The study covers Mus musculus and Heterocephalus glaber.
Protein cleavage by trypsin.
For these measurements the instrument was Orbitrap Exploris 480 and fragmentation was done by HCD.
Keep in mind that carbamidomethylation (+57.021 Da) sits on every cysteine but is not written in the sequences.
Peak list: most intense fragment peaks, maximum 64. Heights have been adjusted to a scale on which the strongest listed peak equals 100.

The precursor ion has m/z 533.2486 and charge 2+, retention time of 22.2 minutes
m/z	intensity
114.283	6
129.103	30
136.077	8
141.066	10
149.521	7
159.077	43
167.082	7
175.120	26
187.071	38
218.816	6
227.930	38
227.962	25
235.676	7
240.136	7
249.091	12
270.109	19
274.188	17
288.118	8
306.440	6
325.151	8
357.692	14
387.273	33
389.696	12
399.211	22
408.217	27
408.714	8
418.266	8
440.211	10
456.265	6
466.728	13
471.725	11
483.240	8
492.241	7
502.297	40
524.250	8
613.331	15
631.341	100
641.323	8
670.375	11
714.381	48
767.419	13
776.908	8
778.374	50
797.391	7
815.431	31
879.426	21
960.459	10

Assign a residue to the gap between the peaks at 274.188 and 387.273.
The observed gap, 113.085, agrees with the residue mass of leucine or isoleucine (L/I), 113.084.

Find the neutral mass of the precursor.
Subtract 1.00728 from the m/z and multiply the result by 2: 1064.483 Da.

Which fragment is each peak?
175.12 y1 +R; 274.19 y2 +V; 387.27 y3 +I; 502.30 y4 +D; 631.34 y5 +E; 778.37 y6 +M(+15.99); 389.70 y6++; 879.43 y7 +T; 440.21 y7++; 187.07 b2 +DA; 288.12 b3 +T; 613.33 y5-H2O; 714.38 y6-CH4SO; 357.69 y6-CH4SO++; 815.43 y7-CH4SO; 408.22 y7-CH4SO++; 466.73 y8-H2O++; 270.11 b3-H2O; 159.08 a2; 524.25 precursor-H2O++; 249.09 TM(+15.99) internal

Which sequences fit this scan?
DATM(+15.99)EDIVR (0.99)

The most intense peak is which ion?
What appears at m/z 631.341 is y5, namely the last 5 residues (EDIVR), charge 1+.

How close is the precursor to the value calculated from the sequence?
We calculate m/z 533.2477, so the error is +1.7 ppm.